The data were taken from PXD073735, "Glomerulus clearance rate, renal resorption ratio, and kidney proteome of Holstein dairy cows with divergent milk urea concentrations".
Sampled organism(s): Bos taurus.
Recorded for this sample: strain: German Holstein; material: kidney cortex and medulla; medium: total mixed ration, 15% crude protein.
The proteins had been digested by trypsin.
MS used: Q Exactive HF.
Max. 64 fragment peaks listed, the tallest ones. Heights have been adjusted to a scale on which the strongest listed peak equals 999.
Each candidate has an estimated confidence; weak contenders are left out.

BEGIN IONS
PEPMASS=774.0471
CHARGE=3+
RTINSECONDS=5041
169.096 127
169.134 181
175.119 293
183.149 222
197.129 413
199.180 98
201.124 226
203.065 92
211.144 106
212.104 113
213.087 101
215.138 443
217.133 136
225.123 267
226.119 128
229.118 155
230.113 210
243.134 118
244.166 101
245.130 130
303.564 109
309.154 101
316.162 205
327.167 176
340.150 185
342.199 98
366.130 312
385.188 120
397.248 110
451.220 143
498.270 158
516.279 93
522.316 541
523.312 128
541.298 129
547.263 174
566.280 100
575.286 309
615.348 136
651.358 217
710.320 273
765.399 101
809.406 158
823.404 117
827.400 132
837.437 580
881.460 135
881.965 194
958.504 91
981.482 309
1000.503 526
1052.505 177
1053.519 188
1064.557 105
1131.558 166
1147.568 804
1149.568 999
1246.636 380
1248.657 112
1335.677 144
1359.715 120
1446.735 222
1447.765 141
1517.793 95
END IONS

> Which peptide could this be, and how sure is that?
ELDSNPFASLVFYWEPLHR (90%)

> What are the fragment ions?
175.12 -> y1, 215.14 -> a2, 225.12 -> b2-H2O, 243.13 -> b2, 340.15 -> b3-H2O, 516.28 -> PFASL internal, 522.32 -> y4, 615.35 -> PFASLV internal, 651.36 -> y5, 837.44 -> y6, 881.46 -> y14++, 881.97 -> y14++ iso1, 1000.50 -> y7, 1147.57 -> y8, 1246.64 -> y9, 1359.72 -> y10, 1517.79 -> y12
Apparently also in the isolation window: LSLTLDDSLLVPAGTLYGWER, charge 3, m/z 773.75; its peaks: 201.12 -> b2, 547.26 -> y4, 710.32 -> y5, 823.40 -> y6, 958.50 -> b9, 981.48 -> y8, 1149.57 -> y10